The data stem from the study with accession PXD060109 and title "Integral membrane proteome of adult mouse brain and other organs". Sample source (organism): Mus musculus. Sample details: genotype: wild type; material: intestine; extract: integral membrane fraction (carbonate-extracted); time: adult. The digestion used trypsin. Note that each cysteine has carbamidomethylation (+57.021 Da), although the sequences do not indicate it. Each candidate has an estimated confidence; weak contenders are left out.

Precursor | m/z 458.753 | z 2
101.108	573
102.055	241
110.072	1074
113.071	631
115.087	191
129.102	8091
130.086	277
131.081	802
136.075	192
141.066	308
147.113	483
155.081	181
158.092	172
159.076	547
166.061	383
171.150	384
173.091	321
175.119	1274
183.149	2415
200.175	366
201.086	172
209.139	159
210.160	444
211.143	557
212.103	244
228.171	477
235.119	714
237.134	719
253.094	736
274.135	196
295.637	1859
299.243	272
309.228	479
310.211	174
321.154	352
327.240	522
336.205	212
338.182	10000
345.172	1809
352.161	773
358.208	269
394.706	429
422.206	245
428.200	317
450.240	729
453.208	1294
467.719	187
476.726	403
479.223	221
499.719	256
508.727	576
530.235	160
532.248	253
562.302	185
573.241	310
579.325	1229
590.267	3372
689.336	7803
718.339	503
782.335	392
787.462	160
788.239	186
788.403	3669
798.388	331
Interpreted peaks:
175.119,y1 +R
338.182,y2 +Y
453.208,y3 +D
590.267,y4 +H
295.637,y4^2+
689.336,y5 +V
345.172,y5^2+
788.403,y6 +V
394.706,y6^2+
228.171,b2 +KV
327.240,b3 +V
579.325,b5 +HD
158.092,y1-NH3
321.154,y2-NH3
573.241,y4-NH3
210.160,b2-H2O
211.143,b2-NH3
309.228,b3-H2O
310.211,b3-NH3
562.302,b5-NH3
101.108,a1
200.175,a2
299.243,a3
450.240,precursor-NH3^2+
209.139,VH-CO internal
237.134,VH internal
253.094,HD internal
336.205,VVH internal
352.161,VHD internal
110.072,imm(H)
136.075,imm(Y)
Peptide: KVVHDYR, 0.99
Matched intensity: 67%
Bonds covered: 6 of 6
Protein's organism: Mus musculus
Measured neutral mass: 915.491 Da
Residues whose order the peaks leave open: none